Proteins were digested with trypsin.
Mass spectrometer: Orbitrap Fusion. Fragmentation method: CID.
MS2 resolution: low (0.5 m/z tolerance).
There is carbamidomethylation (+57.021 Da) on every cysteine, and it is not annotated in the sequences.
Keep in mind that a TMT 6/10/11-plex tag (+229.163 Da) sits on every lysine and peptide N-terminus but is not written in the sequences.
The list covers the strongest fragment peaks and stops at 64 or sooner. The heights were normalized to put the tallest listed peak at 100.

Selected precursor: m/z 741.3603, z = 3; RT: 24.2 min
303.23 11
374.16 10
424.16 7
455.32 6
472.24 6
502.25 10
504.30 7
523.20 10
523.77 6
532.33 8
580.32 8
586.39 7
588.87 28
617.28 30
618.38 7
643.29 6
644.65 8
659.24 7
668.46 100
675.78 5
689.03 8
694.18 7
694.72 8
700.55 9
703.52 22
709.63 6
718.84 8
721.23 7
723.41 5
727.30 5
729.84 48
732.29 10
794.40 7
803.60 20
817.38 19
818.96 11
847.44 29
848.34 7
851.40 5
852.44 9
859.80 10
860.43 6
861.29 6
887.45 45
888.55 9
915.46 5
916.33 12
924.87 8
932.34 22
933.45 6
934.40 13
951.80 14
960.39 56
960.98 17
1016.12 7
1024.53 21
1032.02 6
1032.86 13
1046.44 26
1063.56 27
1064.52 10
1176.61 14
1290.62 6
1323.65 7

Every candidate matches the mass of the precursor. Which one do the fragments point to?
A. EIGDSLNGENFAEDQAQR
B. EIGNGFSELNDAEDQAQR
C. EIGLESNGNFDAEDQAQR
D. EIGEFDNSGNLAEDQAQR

B: EIGNGFSELNDAEDQAQR. Series b and y, matched ions: 9 for A, 18 for B, 9 for C and 10 for D.

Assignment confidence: 99%
Matched peaks: 303.23 y2, 374.16 y3, 502.25 y4, 617.28 y5, 817.38 y7, 1046.44 y9, 523.77 y9++, 472.24 b2, 643.29 b4, 934.40 b7, 1063.56 b8, 532.33 b8++, 1176.61 b9, 588.87 b9++, 1290.62 b10, 703.52 b11++, 803.60 b13++, 924.87 b15++, 960.39 b16++, 1024.53 b17++, 915.46 y8-NH3, 729.84 b12-H2O++, 794.40 b13-H2O++, 847.44 b6 or y15++, 932.34 y8 or y17++, 618.38 y5 isotope, 1064.52 b8 isotope